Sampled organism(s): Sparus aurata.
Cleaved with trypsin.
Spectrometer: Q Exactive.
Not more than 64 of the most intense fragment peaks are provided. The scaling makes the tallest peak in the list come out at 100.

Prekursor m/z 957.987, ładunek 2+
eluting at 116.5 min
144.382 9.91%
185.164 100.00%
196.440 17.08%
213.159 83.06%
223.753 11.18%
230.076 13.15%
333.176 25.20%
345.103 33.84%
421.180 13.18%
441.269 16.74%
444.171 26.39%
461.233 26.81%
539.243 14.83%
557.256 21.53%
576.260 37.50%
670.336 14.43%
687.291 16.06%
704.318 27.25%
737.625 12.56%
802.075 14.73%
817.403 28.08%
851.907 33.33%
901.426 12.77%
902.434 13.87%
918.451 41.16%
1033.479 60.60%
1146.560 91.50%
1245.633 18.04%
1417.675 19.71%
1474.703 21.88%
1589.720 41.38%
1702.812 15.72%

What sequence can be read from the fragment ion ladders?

The precursor at m/z 957.987, charge 2+, has a neutral mass of 1913.959 Da.

y ions read from the C-terminal end; the starting point is water plus a proton (19.018):
y(n) 333.176: +314.158 = tentatively K + W, order unknown
y(n) 461.233: +128.057 = Q
y(n) 576.260: +115.027 = D
y(n) 704.318: +128.058 = Q
y(n) 817.403: +113.085 = L/I
y(n) 918.451: +101.048 = T
y(n) 1033.479: +115.028 = D
y(n) 1146.560: +113.081 = L/I
y(n) 1245.633: +99.073 = V
y(n) 1417.675: +172.042 = tentatively D + G, order unknown
y(n) 1474.703: +57.028 = G
y(n) 1589.720: +115.017 = possibly D
y(n) 1702.812: +113.092 = L/I
The gap from the last y ion to the whole peptide (MH+) is 212.15, which corresponds to tentatively L/I + V, order unknown

b ladder from the N-terminus, baseline proton = 1.007:
b2 213.159: +212.152 = tentatively L/I + V, order unknown
b4 441.269: +228.110 = tentatively D + L/I, or E + V, or M + P, order unknown
b(n) 670.336: +229.067 = tentatively D + N, order unknown

These steps get as far as (212.152 Da)L(115.017 Da)G(172.042 Da)VLDTLQDQ(314.158 Da), leaving the gaps open. Mass does not tell L from I, so L stands for either.

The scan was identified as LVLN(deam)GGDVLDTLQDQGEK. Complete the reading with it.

212.152 = LV (calculated 212.152)
115.017 = N(deam) (calculated 115.027)
172.042 = GD (calculated 172.048)
314.158 = GEK (calculated 314.159)
Total: 1913.958 Da calculated, 1913.959 Da from the precursor.

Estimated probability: 0.99
Fragment matches:
333.18 → y3
461.23 → y4
576.26 → y5
704.32 → y6
817.40 → y7
918.45 → y8
1033.48 → y9
1146.56 → y10
1245.63 → y11
1417.68 → y13
1474.70 → y14
1589.72 → y15
1702.81 → y16
851.91 → y16^2
213.16 → b2
441.27 → b4
670.34 → b7
687.29 → y6-17
901.43 → y8-17
185.16 → a2
230.08 → N(deam)GG internal
345.10 → N(deam)GGD internal
902.43 → y8-17 M+1